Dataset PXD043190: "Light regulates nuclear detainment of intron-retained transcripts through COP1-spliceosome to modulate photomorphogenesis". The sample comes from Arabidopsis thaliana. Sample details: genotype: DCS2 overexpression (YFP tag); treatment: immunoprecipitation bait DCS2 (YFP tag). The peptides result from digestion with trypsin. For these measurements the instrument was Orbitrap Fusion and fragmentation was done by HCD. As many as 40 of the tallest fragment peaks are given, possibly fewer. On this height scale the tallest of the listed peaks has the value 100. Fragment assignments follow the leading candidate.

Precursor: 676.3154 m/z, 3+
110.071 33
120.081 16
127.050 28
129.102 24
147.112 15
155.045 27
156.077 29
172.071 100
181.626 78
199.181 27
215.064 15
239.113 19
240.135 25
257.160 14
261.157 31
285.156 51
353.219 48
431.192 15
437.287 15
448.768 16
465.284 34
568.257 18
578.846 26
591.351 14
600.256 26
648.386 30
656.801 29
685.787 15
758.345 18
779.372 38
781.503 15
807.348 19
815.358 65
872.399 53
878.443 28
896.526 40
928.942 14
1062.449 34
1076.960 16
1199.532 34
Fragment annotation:
* 172.071 = b2
* 815.358 = y14^2
* 285.156 = b3
* 1062.449 = y9
* 1199.532 = y10
* 110.071 = immonium H
* 261.157 = y2
* 656.801 = y11^2
* 155.045 = b2-NH3
* 600.256 = y10^2
* 129.102 = y1-H2O
* 147.112 = y1
* 431.192 = int IDAM
* 257.160 = a3
Putative IDs:
  GNLIDAMLHADEEEDINK	0.90
Mods: none | Molecular formula: C84H135N23O33S | Share of listed intensity explained: 42% | Bonds covered: 8 of 17 | Observed mass: 2025.924 Da | Order not fixed by the main ion series: G1-N2, D5-M7, A10-I16